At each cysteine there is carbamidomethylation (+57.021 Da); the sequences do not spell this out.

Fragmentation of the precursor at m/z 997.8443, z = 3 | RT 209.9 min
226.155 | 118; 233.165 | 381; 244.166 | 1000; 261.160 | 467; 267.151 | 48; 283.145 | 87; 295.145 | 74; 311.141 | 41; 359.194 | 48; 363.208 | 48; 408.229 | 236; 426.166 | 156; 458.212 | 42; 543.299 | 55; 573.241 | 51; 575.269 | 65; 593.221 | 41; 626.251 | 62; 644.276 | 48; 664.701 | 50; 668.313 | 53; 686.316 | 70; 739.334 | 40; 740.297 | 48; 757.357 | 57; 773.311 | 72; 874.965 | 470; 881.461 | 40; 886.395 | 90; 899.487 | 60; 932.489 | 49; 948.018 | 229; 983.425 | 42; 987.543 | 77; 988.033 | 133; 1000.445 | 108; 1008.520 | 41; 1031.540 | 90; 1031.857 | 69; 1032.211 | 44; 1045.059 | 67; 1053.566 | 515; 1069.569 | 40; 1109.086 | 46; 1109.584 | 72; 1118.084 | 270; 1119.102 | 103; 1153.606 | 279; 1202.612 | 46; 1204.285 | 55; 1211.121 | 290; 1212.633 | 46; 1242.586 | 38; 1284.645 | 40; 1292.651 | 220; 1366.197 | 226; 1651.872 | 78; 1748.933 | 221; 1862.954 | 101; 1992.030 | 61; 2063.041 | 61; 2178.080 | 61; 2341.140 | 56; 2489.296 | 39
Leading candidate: IFFYDAENPPGSEVLRIQNILSEDPK
Match confidence: 90%
PTMs: none
Calculated monoisotopic mass: 2990.5026 Da
Error: +2.8 ppm
Backbone bonds with an ion: 12 of 25
Protein's organism: Mus musculus
Peak labels:
226.155,y2-H2O
233.165,a2
244.166,y2
261.160,b2
267.151,int FF-CO
283.145,int FY-CO
295.145,int FF
311.141,int FY
359.194,y3
408.229,b3
426.166,int FYD
458.212,int FFY
575.269,y5
668.313,b5-H2O
686.316,b5
757.357,b6
886.395,b7
899.487,y16^2
948.018,y17^2
983.425,b8-NH3
987.543,y18-H2O^2
988.033,y18-NH3^2
1000.445,b8
1045.059,y19-NH3^2
1053.566,y19^2
1109.086,y20-H2O^2
1109.584,y20-H2O^2 iso1
1118.084,y20^2
1153.606,y21^2
1202.612,y22-NH3^2
1211.121,y22^2
1292.651,y23^2
1366.197,y24^2

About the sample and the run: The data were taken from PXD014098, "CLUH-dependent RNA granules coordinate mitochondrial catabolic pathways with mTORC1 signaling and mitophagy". Sample organism: Mus musculus. Enzyme: trypsin. Setup: Q Exactive, HCD.